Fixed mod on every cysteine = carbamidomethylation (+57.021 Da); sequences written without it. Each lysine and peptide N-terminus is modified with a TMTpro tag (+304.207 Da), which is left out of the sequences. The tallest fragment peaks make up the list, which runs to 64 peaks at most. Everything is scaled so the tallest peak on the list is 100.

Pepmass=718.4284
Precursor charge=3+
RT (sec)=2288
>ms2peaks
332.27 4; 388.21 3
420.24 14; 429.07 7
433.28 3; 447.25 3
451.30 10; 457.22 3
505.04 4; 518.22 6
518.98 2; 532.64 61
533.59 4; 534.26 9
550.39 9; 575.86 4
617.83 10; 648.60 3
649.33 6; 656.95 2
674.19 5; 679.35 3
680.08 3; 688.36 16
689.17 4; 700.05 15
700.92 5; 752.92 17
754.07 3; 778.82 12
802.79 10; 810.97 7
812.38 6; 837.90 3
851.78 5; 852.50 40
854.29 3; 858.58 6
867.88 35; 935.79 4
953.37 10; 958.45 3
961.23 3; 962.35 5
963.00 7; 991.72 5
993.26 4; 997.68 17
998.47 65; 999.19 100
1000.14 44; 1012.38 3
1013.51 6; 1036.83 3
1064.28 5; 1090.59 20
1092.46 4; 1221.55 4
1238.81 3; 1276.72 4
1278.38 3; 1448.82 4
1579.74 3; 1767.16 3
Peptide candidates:
* DNPKPSQEVVK [firm, 99%]
Modifications: only the fixed ones
Formula: C77[13C]21H164N18[15N]6O28
Calculated monoisotopic mass: 2152.2674 Da
Bonds covered: 7 of 10
Observed mass: 2152.263 Da
Fragment assignments:
420.24: b1
433.28: y1-H2O
451.30: y1
532.64: b4^2
534.26: b2
550.39: y2
649.33: y3
679.35: b7-H2O^2
688.36: b7^2
752.92: b8^2 or y8-H2O^2
802.79: b9^2
810.97: y9^2
858.58: y10-H2O^2
867.88: y10^2
1090.59: y7

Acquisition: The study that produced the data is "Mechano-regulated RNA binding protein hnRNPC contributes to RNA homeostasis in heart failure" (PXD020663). The specimen is from Homo sapiens. enzyme=trypsin. Precursors were fragmented using CID; instrument: Orbitrap Fusion Lumos. Expect fragment mass errors of up to 0.5 m/z.